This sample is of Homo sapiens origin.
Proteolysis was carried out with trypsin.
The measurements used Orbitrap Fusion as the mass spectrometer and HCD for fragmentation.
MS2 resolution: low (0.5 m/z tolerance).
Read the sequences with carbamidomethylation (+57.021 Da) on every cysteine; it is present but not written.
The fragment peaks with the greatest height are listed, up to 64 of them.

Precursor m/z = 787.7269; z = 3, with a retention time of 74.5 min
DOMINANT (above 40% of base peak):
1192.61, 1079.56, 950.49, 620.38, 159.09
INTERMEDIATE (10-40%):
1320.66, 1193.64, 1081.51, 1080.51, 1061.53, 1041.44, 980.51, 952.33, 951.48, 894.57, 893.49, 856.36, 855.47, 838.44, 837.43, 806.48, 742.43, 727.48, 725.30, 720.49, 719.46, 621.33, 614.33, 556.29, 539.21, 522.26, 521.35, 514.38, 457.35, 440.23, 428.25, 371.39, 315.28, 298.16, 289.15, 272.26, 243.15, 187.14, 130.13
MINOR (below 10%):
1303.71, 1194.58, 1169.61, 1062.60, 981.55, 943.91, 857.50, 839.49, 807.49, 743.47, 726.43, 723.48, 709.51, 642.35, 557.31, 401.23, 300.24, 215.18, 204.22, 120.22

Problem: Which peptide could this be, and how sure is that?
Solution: QNVDVWLWQLEGSSVVTMGGR
Match probability: 99%

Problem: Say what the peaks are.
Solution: 159.09 Imm-W; 215.18 a2 or y2-NH3; 243.15 b2; 289.15 y3; 440.23 b4-NH3; 457.35 b4; 521.35 y5; 522.26 y5 iso1; 556.29 b5; 620.38 y6; 621.33 y6 iso1; 719.46 y7; 720.49 y7 iso1; 742.43 b6; 743.47 b6 iso1; 806.48 y8; 807.49 y8 iso1; 837.43 b7-H2O; 838.44 b7-NH3; 839.49 b7-NH3 iso1; 855.47 b7; 856.36 b7 iso1; 893.49 y9; 894.57 y9 iso1; 950.49 y10; 951.48 y10 iso1; 1041.44 b8; 1061.53 y11-H2O; 1079.56 y11; 1080.51 y11 iso1; 1169.61 b9; 1192.61 y12; 1193.64 y12 iso1; 1303.71 y13-NH3; 1320.66 y13

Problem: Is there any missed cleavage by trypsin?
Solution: No missed sites.

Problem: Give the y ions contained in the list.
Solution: y3, y5, y6, y7, y8, y9, y10, y11, y12 and y13.

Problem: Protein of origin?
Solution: 3-hydroxyanthranilate 3,4-dioxygenase (HAAO, P46952), residues 224 to 244.